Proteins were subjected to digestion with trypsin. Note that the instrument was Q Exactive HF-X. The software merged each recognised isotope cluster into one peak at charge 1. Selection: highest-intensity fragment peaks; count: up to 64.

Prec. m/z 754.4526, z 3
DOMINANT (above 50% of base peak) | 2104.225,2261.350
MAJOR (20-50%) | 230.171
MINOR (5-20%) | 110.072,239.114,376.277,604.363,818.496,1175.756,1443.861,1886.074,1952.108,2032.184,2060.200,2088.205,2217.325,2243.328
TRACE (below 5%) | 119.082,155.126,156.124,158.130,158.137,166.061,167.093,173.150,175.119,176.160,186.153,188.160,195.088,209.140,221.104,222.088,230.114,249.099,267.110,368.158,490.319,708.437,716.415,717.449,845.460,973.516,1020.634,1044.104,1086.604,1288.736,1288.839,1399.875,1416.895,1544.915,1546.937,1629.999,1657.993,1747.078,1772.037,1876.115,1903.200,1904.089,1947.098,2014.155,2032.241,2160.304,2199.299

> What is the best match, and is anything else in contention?
TQEK(tmt)EQIK(tmt)TLNNK(tmt), 0.99

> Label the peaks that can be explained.
230.114 b2+, 230.171 intact tag, 376.277 y1+, 490.319 y2+, 604.363 y3+, 716.415 b4+, 717.449 y4+, 818.496 y5+, 845.460 b5+, 973.516 b6+, 1086.604 b7+, 1175.756 y6+, 1288.839 y7+, 1399.875 y8-NH3+, 1416.895 y8+, 1443.861 b8+, 1544.915 b9+, 1629.999 a10+, 1657.993 b10+, 1772.037 b11+, 1886.074 b12+, 1903.200 y10+, 2032.241 y11+, 2160.304 y12+, 2261.350 p+